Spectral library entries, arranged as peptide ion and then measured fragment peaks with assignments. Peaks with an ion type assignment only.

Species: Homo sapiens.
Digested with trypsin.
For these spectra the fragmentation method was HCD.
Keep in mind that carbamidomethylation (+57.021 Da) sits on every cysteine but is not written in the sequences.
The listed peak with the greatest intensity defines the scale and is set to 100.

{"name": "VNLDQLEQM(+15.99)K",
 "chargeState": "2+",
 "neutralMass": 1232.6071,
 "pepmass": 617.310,
 "MZ": [1134.5460,1070.5433,1020.5005,1002.4926,956.5027,907.4157,843.4177,792.3904,775.3648,774.3801,728.3885,683.3713,664.3319,608.8000,600.3340,570.2873,567.7781,553.2585,551.2485,533.2366,510.7533,487.2509,471.2157,442.2262,425.2020,422.2064,405.1792,404.1950,388.1895,371.1893,358.2078,357.1765,343.1597,327.2011,310.1751,294.1474,258.1086,244.0920,242.1512,230.1496,229.1171,228.1332,214.1180,201.1232,200.1392,197.0915,186.1231,147.1120,130.0861,129.1019],
 "rel": [11,7,46,2,27,58,28,24,16,4,10,2,29,4,12,4,4,6,29,10,5,9,3,8,12,12,13,11,2,3,5,9,6,9,2,15,1,8,2,2,4,11,100,2,14,18,7,7,2,5],
 "ann": ["y9","y9-CH4SO","y8","y8-H2O","y8-CH4SO","y7","y7-CH4SO","y6","y6-NH3","y6-H2O","y6-CH4SO","b6","y5","p-NH3²⁺","y5-CH4SO","b5","y9²⁺","b5-NH3","y4","y4-H2O","y8²⁺","y4-CH4SO","int(NLDQ)","b4","b4-NH3","y3","y3-NH3","y3-H2O","y6-NH3²⁺","int(QLE)","y3-CH4SO","int(LDQ)","int(NLD)","b3","b3-NH3","y2","int(EQ)","int(DQ)","int(QL)","y2-CH4SO","int(LD)","int(NL)","b2","int(LD-CO)","int(NL-CO)","b2-NH3","a2","y1","y1-NH3","y1-H2O"]}
Match probability: 0.99

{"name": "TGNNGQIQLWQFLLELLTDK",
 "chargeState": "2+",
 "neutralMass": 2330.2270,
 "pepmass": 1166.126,
 "MZ": [1759.9690,1646.9001,1518.8557,1405.7640,1219.6873,1091.6340,813.3801,718.4008,685.3280,668.3055,667.3109,589.3560,572.2391,555.2229,476.2686,444.1804,363.1870,147.1141,129.1031,120.0811,102.0561],
 "rel": [77,100,67,92,41,34,21,32,23,34,19,29,23,71,31,20,68,18,18,69,21],
 "ann": ["y14","y13","y12","y11","y10","y9","b8","y6","b7","b7-NH3","b7-H2O","y5","b6","b6-NH3","y4","b5","y3","y1","y1-H2O","imm F","imm E"]}
Match probability: 0.99

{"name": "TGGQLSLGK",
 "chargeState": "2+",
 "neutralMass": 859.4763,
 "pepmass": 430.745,
 "MZ": [759.4364,742.4106,741.4261,702.4152,685.3894,645.3938,628.3683,627.3873,526.2634,517.3359,499.3247,457.2404,421.7413,404.2510,356.1935,344.1570,343.1984,329.1833,327.1299,326.1445,317.2187,316.1619,314.1975,311.1718,299.1717,258.1458,243.1093,242.1497,216.0984,204.1347,201.1237,198.0876,187.1078,186.1238,186.0877,173.1287,159.0767,147.1131,141.0659,131.0818,130.0866,129.1026,115.0506],
 "rel": [100,10,3,86,8,17,22,4,4,65,3,4,11,68,4,14,4,2,3,4,33,3,6,6,5,3,16,2,12,61,10,14,4,13,19,7,72,31,4,44,18,33,10],
 "ann": ["y8","y8-NH3","y8-H2O","y7","y7-NH3","y6","y6-NH3","y6-H2O","b6-H2O","y5","y5-H2O","b5","p-H2O²⁺","y4","int(GGQL)","b4","y7-NH3²⁺","int(QLS)","b4-NH3","b4-H2O","y3","a4","y6-H2O²⁺","int(QLS-H2O)","int(GQL)","int(SLG)","int(GGQ)","int(QL)","b3","y2","int(LS)","b3-H2O","y2-NH3","y2-H2O","int(GQ)","int(LS-CO)","b2","y1","b2-H2O","a2","y1-NH3","y1-H2O","int(GG)"]}
Match probability: 0.90

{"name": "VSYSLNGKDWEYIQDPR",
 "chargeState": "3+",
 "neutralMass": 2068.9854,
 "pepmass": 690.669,
 "MZ": [860.9097,791.4055,760.8661,664.3187,628.3466,515.2581,387.1997,272.1713,251.1012,244.0927,223.1075,187.1082,175.1182,159.1124,136.0752],
 "rel": [14,18,6,4,12,13,9,100,8,7,6,16,7,16,44],
 "ann": ["y14²⁺","y6","y12²⁺","b6","y5","y4","y3","y2","int(SY)","int(QD)","int(SY-CO)","b2","y1","a2","imm Y"]}
Match probability: 0.99

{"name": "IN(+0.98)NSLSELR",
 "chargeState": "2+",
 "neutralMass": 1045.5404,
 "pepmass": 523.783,
 "MZ": [933.4769,916.4484,915.4656,818.4487,801.4257,704.4034,686.3925,617.3720,504.2848,487.2606,430.1982,417.2510,413.1740,412.1892,343.1656,325.1562,317.1137,315.1704,299.1039,288.2071,271.1790,230.0805,229.1219,217.0844,202.0854,201.1264,184.0744,175.1219,158.0948],
 "rel": [100,18,7,23,2,46,2,15,35,2,2,4,1,5,6,5,6,1,6,20,2,12,9,1,2,4,2,13,1],
 "ann": ["y8","y8-NH3","y8-H2O","y7","y7-NH3","y6","y6-H2O","y5","y4","y4-NH3","b4","y3","b4-NH3","b4-H2O","b3","b3-H2O","int(N(+0.98)NS)","a3","int(N(+0.98)NS-H2O)","y2","y2-NH3","int(N(+0.98)N)","b2","int(SE)","int(NS)","a2","int(NS-H2O)","y1","y1-NH3"]}
Match probability: 0.99